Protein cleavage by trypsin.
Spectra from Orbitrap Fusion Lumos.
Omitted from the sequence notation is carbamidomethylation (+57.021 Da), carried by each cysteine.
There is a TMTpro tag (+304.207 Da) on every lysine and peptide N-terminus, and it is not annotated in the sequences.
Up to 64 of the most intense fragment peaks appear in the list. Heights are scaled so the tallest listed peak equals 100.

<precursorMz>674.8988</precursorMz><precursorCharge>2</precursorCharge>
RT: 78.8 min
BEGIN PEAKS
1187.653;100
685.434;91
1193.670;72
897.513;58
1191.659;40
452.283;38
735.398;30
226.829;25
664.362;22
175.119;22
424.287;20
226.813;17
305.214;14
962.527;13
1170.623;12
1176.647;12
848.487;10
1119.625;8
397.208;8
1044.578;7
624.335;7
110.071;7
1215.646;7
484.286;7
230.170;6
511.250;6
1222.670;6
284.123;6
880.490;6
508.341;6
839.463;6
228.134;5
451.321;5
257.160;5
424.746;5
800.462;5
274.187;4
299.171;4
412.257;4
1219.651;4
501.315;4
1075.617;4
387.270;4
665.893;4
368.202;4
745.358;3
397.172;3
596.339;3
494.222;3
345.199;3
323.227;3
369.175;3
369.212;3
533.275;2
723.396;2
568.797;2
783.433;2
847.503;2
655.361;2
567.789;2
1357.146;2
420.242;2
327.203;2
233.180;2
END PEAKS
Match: FPDAINLVR
Confidence in the match: firm
Monoisotopic mass: 1347.7835 Da
Share of listed intensity explained: 51%
Bond coverage: 8 of 8
Order not fixed by the main ion series: none
Fragment ions:
175.119  y1
228.134  internal-IN
257.160  y2-NH3
274.187  y2
284.123  internal-PDA
299.171  internal-AIN
305.214  cleaved tag
327.203  internal-NLV
387.270  y3
397.208  internal-PDAI
412.257  internal-AINL
424.287  a1
452.283  b1
484.286  y4-NH3
501.315  y4
511.250  internal-PDAIN
624.335  internal-PDAINL
664.362  b3
665.893  p-H2O^2
685.434  y6
735.398  b4
783.433  y7-NH3
800.462  y7
848.487  b5
880.490  y8-NH3
897.513  y8
962.527  b6
1075.617  b7